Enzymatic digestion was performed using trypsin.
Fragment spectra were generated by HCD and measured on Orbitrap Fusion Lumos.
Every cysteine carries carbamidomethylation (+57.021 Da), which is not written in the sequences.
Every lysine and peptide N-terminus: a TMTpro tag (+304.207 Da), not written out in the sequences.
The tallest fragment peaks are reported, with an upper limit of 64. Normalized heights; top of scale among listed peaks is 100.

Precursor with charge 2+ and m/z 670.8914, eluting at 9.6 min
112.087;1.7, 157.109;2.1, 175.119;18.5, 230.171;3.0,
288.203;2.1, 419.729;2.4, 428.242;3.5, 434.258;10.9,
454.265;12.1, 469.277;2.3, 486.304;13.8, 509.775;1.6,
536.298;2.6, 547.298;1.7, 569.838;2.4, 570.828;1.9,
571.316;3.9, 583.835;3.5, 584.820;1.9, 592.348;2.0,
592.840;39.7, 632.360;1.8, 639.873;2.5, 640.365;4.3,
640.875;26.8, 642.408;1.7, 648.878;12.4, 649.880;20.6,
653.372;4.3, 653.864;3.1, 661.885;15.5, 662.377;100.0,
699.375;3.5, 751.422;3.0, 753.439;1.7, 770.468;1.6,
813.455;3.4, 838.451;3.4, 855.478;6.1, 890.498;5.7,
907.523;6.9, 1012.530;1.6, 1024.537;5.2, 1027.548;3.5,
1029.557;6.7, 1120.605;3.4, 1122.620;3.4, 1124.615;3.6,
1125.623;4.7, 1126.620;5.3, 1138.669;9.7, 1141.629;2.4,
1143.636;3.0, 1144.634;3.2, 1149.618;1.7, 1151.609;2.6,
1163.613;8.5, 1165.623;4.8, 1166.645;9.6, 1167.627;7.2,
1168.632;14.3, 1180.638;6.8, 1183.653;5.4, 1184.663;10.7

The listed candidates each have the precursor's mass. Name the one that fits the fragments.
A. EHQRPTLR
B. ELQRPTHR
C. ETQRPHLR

A, which is EHQRPTLR.

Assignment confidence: firm, 99%
Fragment ions: Imm-R-NH3 at 112.087, y1-H2O at 157.109, y1 at 175.119, y2 at 288.203, b4-NH3²⁺ at 419.729, b4²⁺ at 428.242, b1 at 434.258, y7²⁺ at 454.265, y4-NH3 at 469.277, y4 at 486.304, b2 at 571.316, b7²⁺ at 583.835, y5 at 642.408, precursor-H2O²⁺ at 661.885, precursor-NH3²⁺ at 662.377, b3 at 699.375, y6-NH3 at 753.439, y6 at 770.468, b4-NH3 at 838.451, b4 at 855.478, y7-NH3 at 890.498, y7 at 907.523